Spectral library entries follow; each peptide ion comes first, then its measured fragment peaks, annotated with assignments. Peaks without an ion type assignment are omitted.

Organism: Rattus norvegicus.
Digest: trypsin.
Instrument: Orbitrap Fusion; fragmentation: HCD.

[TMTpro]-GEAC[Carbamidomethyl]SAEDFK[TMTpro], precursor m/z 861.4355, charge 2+
(305.21,49%) (whole tag)
(362.24,22%) (b1)
(451.32,97%) (y1)
(463.28,18%) (a2)
(491.28,54%) (b2)
(534.32,13%) (a3)
(562.32,30%) (b3)
(598.39,100%) (y2)
(694.35,15%) (a4)
(696.39,4%) (y3-NH3)
(713.42,40%) (y3)
(722.35,34%) (b4)
(781.38,11%) (a5)
(791.37,7%) (b5-H2O)
(809.38,22%) (b5)
(842.46,17%) (y4)
(852.43,19%) (precursor-H2O²⁺)
(880.42,15%) (b6)
(913.49,17%) (y5)
(981.46,7%) (a7)
(991.45,5%) (b7-H2O)
(1000.53,17%) (y6)
(1009.46,32%) (b7)
(1124.48,82%) (b8)
(1160.56,12%) (y7)
(1231.59,13%) (y8)
(1243.56,10%) (a9)
(1271.55,18%) (b9)
Probability: 0.99